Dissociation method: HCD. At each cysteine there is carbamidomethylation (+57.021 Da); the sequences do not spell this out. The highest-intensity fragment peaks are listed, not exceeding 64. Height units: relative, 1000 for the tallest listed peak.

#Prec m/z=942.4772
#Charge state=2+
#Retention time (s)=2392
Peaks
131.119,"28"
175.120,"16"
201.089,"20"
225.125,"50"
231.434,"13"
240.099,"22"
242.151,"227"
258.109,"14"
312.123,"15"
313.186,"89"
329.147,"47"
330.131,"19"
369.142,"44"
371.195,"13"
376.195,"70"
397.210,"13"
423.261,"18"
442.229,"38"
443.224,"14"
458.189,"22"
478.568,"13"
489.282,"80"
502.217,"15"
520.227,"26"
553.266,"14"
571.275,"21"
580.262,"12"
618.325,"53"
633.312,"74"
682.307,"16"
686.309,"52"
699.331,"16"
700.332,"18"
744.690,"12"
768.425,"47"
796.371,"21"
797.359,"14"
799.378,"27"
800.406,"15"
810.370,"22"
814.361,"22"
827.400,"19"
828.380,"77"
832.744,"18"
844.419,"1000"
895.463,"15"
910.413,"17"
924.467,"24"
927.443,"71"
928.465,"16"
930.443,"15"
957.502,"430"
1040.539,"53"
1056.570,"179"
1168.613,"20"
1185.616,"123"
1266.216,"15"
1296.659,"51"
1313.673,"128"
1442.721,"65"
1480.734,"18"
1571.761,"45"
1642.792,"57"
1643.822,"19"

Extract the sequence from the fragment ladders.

The neutral mass calculated from the precursor m/z 942.4772 and charge 2+ is 1882.940 Da.

From a start of water plus a proton (19.018), the y ions read from the C-terminal end:
y1 175.120: +156.102 = R
y3 376.195: +201.075 = perhaps N + S (order unknown)
y4 489.282: +113.087 = L/I
y5 618.325: +129.043 = E
y7 844.419: +226.094 = perhaps E + P (order unknown)
y8 957.502: +113.083 = L/I
y9 1056.570: +99.068 = V
y10 1185.616: +129.046 = E
y11 1313.673: +128.057 = Q
y12 1442.721: +129.048 = E
y13 1571.761: +129.040 = E
y14 1642.792: +71.031 = A
How far from the last y ion to MH+? 241.16 = perhaps L/I + Q (order unknown)

Here is the b series, read from the N-terminus and starting from a proton (1.007):
b2 242.151: +241.144 = perhaps L/I + Q (order unknown)
b3 313.186: +71.035 = A
b4 442.229: +129.043 = E
b5 571.275: +129.046 = E
b6 699.331: +128.056 = Q
b7 828.380: +129.049 = E
b8 927.443: +99.063 = V
b9 1040.539: +113.096 = L/I

Sequence with mass gaps: (241.144 Da)AEEQEVL(226.094 Da)EL(201.075 Da)R. L = Leu or Ile.

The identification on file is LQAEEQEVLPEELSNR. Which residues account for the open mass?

241.144: LQ, 241.143 by calculation
226.094: PE, 226.095 by calculation
201.075: SN, 201.075 by calculation
Calculated mass 1882.927 Da; observed 1882.940 Da.

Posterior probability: 99%
What each peak is: 175.12 = y1; 376.20 = y3; 489.28 = y4; 618.33 = y5; 844.42 = y7; 957.50 = y8; 1056.57 = y9; 1185.62 = y10; 1313.67 = y11; 1442.72 = y12; 1571.76 = y13; 1642.79 = y14; 242.15 = b2; 313.19 = b3; 442.23 = b4; 571.28 = b5; 699.33 = b6; 828.38 = b7; 927.44 = b8; 1040.54 = b9; 827.40 = y7-NH3; 1296.66 = y11-NH3; 225.13 = b2-NH3; 553.27 = b5-H2O; 682.31 = b6-NH3; 810.37 = b7-H2O; 910.41 = b8-NH3; 201.09 = int. AE; 240.10 = int. EQ-H2O; 258.11 = int. EQ; 312.12 = int. AEE-H2O; 329.15 = int. QAE; 330.13 = int. AEE; 458.19 = int. QAEE